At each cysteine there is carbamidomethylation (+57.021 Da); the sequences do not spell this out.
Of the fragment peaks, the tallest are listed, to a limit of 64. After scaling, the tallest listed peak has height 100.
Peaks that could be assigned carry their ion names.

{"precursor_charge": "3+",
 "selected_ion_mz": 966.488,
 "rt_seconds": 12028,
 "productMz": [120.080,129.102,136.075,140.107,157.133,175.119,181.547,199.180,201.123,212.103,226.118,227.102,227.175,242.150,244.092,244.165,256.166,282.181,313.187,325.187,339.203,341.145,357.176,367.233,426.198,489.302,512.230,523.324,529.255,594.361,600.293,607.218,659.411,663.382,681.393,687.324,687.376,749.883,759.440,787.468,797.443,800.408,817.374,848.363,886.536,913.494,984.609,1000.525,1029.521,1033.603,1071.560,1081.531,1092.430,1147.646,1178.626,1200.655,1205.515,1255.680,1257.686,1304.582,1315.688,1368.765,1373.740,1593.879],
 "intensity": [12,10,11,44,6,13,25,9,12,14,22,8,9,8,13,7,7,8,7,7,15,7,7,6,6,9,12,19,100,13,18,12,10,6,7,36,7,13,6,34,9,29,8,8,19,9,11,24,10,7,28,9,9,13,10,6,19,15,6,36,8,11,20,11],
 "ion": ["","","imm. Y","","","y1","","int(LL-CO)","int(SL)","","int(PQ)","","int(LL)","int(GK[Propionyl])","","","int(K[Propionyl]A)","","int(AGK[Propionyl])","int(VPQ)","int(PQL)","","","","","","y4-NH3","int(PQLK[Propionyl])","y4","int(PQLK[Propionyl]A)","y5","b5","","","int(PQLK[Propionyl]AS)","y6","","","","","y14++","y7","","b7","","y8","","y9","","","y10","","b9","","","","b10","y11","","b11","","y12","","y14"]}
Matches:
1. CDPYAGK[Propionyl]EDIVPQLK[Propionyl]ASLLSAPPCR (confidence 90%)
Modifications: propionylation on K7 and propionylation on K15; Calculated mass: 2896.4463 Da; Matched intensity: 58%; Backbone bonds with an ion: 15 of 24; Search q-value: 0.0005; Observed mass: 2896.442 Da

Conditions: Species listed for the study: Escherichia coli and Homo sapiens. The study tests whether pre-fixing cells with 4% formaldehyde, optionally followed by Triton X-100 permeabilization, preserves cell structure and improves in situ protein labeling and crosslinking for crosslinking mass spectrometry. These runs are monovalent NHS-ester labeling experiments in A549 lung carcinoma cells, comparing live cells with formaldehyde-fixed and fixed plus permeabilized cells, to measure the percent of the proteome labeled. Proteins were cut into peptides with trypsin. Peptides were fragmented with HCD and the spectra were recorded on Orbitrap Eclipse.